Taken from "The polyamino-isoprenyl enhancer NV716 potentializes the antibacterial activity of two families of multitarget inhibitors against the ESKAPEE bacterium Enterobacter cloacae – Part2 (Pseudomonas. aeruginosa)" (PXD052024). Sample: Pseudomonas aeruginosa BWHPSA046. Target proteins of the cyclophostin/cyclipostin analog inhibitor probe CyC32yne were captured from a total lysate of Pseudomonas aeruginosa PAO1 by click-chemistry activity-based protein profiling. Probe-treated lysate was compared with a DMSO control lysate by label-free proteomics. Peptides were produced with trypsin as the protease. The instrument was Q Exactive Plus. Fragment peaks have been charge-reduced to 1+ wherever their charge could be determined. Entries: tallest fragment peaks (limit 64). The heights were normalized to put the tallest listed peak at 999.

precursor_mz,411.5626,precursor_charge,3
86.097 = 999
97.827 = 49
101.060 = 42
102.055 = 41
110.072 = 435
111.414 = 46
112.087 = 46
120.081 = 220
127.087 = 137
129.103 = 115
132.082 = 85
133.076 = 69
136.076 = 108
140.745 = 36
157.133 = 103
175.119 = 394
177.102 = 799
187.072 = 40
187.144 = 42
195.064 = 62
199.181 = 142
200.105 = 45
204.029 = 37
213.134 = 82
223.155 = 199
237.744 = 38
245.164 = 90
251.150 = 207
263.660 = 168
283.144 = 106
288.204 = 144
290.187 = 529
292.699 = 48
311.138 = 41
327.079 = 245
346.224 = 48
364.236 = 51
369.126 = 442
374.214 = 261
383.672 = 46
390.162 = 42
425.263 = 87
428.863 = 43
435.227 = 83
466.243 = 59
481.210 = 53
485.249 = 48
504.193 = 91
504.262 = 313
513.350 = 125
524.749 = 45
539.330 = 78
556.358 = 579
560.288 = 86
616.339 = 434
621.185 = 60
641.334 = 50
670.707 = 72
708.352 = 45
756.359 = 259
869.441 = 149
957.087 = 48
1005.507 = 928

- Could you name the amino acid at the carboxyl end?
  R, that is, arginine.

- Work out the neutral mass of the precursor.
  1231.666 Da, where the mass equals 3 times (m/z − 1.00728).

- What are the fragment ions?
  175.119: y1 +R
288.204: y2 +I
425.263: y3 +H
213.134: y3 2+
263.660: y4 2+ +T
641.334: y5 +D
756.359: y6 +D
869.441: y7 +I
435.227: y7 2+
364.236: b3 +ILH
346.224: b3-H2O
199.181: a2
86.097: imm(L/I)
110.072: imm(H)
112.087: imm(R-NH3)

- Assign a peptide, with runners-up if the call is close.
  ILHIDDTHIR (firm, 99%)